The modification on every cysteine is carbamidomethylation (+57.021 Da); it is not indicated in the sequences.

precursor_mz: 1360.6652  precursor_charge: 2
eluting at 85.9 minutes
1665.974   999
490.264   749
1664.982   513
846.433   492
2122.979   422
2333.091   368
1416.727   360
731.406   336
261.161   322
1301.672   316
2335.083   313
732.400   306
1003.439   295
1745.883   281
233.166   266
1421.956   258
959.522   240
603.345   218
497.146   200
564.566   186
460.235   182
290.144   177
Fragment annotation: 490.264 y4+; 846.433 y7+; 731.406 y6+; 261.161 b2+; 1301.672 y11+; 233.166 a2+; 959.522 y8+; 603.345 y5+; 290.144 y2+
Candidates, best first:
1. FLQPISECDESINDLIDQISIDR	fairly high
Calculated monoisotopic mass: 2719.3011 Da
Precursor error: +5.4 ppm
Matched intensity: 40%
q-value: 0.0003
Observed mass: 2719.316 Da
Residues whose order the peaks leave open: F1-L2, Q3-I12, N13-L15, S20-I21, D22-R23

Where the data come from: For digestion, trypsin was used. Which fragmentation method? HCD.